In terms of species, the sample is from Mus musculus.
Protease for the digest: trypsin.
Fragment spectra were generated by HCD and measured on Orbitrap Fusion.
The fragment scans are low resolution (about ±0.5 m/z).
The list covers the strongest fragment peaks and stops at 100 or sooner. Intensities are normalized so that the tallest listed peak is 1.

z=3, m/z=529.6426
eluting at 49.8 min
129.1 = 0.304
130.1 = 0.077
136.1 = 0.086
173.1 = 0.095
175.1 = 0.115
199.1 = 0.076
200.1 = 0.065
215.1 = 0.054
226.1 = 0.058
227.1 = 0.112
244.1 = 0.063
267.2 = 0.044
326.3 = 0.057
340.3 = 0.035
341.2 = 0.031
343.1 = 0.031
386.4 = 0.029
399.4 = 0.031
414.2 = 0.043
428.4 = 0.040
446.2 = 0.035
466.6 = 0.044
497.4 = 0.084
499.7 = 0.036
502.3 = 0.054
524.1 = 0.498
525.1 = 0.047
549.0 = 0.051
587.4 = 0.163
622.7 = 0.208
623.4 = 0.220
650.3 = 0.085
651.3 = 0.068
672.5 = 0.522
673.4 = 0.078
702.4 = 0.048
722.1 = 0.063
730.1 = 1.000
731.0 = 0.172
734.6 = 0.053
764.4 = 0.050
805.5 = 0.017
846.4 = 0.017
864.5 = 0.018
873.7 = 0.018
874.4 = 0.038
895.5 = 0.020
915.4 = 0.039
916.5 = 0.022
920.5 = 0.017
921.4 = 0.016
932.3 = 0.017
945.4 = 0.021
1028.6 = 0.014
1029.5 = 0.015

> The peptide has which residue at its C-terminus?
R, that is, arginine.

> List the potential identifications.
#1 KDVAQIFNNILRR (near certain, 99%)

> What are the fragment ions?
{"y1": 175.1, "b2-H2O": 226.1, "b2-NH3": 227.1, "b2": 244.1, "b3-NH3": 326.3, "b3": 343.1, "b4": 414.2, "y9^2": 587.4, "y10^2": 622.7, "y11^2": 672.5, "y12^2": 730.1}